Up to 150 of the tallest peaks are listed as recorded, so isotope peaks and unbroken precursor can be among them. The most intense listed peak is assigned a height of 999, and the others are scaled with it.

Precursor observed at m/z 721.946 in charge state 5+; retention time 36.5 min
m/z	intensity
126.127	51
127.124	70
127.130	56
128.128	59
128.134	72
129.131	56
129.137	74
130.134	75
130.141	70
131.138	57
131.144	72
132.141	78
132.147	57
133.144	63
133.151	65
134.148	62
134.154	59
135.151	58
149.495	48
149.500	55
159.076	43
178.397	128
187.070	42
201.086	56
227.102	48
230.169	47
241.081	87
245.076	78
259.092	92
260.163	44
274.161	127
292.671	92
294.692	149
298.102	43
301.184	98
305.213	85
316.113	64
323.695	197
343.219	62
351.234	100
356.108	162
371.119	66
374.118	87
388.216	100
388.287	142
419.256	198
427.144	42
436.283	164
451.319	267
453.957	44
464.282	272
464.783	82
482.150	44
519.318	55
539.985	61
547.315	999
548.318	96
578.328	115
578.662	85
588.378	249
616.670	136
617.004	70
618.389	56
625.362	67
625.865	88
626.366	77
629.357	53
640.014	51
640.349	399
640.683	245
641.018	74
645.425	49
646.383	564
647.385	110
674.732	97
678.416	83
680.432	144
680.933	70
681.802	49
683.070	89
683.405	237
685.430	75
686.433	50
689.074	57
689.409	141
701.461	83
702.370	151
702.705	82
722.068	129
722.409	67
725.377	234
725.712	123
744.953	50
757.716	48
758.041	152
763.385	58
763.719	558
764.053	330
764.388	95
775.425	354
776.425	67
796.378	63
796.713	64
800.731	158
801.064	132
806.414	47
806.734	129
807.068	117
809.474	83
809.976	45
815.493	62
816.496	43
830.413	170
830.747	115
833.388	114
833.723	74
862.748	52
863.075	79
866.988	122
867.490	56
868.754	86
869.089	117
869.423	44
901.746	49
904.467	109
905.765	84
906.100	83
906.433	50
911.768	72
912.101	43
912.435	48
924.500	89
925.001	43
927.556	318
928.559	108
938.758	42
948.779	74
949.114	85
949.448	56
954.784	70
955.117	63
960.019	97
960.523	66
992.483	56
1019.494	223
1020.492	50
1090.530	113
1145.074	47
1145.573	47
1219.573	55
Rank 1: [TMTpro]-NQVEEDAEDS[Phospho]GEADDEEK[TMTpro]PEIHK[TMTpro] (very high)
Formula: C129[13C]21H237N32[15N]6O61P
Calculated monoisotopic mass: 3604.6876 Da
Bond coverage: 20 of 22
Protein: WD repeat and HMG-box DNA-binding protein 1 (WDHD1, O75717)
Observed mass: 3604.694 Da
Order not shown by the fragments: G11-E12, P19-E20
What each peak is:
- 547.315: b2
- 646.383: b3
- 640.349: y11 3+
- 775.425: b4
- 927.556: y5
- 464.282: y5 2+
- 451.319: y1
- 588.378: y2
- 640.683: y11 3+ isotope
- 1019.494: b6
- 419.256: b1
- 356.108: int EED-H2O
- 758.041: y14 3+
- 702.370: y13 3+
- 294.692: y2 2+
- 680.432: y6 2+
- 616.670: y10 3+
- 866.988: y9 2+
- 578.328: y9 3+
- 1090.530: b7
- 647.385: b3 isotope
- 904.467: b5
- 928.559: y5 isotope
- 351.234: y3 2+
- 960.019: y11 2+
- 548.318: b2 isotope
- 259.092: int EE
- 924.500: y10 2+
- 374.118: int EED
- 241.081: int EE-H2O
- 305.213: cleaved tag
- 578.662: y9 3+ isotope
- 809.474: y8 2+
- 701.461: y3
- 702.705: y13 3+ isotope
- 464.783: y5 2+ isotope
- 132.141: reporter
- 245.076: int ED
- 130.134: reporter
- 129.137: reporter
- 641.018: y11 3+ 2nd isotope
- 128.134: reporter
- 131.144: reporter
- 130.141: reporter
- 127.124: reporter
- 617.004: y10 3+ isotope
- 680.933: y6 2+ isotope
- 776.425: b4 isotope
- 960.523: y11 2+ isotope
- 133.151: reporter
- 316.113: int EDA
- 796.713: y15 3+ isotope
- 796.378: y15 3+
- 133.144: reporter
- 134.148: reporter
- 539.985: y8 3+
- 128.128: reporter
- 134.154: reporter
- 135.151: reporter
- 132.147: reporter
- 131.138: reporter
- 127.130: reporter
- 618.389: a3
- 201.086: int AE
- 129.131: reporter
- 867.490: y9 2+ isotope
- 1219.573: b8
- 519.318: a2
- 629.357: b3-NH3
- 126.127: reporter
- 744.953: y7 2+
- 1020.492: b6 isotope
- 227.102: int PE
- 1145.573: y15-H3PO4 2+ isotope
- 1145.074: y15-H3PO4 2+
- 806.414: int DEEK[TMTpro]
- 809.976: y8 2+ isotope
- 453.957: y6 3+
- 159.076: int DA-CO
- 298.102: int EDA-H2O
- 925.001: y10 2+ isotope
- 187.070: int DA

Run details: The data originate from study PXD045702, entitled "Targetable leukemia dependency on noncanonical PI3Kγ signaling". The biological material was derived from Homo sapiens. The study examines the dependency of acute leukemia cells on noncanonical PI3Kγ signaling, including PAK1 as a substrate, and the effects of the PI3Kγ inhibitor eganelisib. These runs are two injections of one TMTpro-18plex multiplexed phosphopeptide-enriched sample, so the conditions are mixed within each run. Conditions of this sample: extract: phosphopeptide enrichment (Fe-NTA). Proteolysis: trypsin. The measurements used Orbitrap Fusion Lumos as the mass spectrometer and HCD for fragmentation.